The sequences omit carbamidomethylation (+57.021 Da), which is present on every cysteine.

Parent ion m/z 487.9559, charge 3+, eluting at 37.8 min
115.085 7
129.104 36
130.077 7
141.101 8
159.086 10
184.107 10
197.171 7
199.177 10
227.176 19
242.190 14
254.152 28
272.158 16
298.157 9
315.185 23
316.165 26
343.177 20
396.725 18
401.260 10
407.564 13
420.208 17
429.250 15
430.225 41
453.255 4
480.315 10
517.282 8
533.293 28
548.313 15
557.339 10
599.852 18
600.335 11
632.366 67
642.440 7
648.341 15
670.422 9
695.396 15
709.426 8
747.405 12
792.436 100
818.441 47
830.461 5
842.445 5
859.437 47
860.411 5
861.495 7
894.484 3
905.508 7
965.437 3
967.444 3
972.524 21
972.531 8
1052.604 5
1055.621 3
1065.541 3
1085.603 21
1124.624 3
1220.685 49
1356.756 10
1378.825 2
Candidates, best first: {"KIPAFLPFSTGKR": "99%"}
Modified residues: none
Formula: C70H112N18O16
Precursor error: -3.1 ppm
Explained intensity: 34%
Bonds covered: 6 of 12
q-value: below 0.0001
Neutral mass: 1460.846 Da
Stretches of unproven order: K1-I2, P3-A4, S9-R13
Fragment matches: 242.190 b2, 316.165 int. PAF, 396.725 y7(2+), 407.564 y11(3+), 429.250 int. IPAF, 453.255 y8(2+), 548.313 y5, 557.339 b5, 670.422 b6, 695.396 y6, 792.436 y7, 905.508 y8, 1052.604 y9, 1085.603 b10-NH3, 1220.685 y11

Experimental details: Peptides were produced with trypsin as the protease.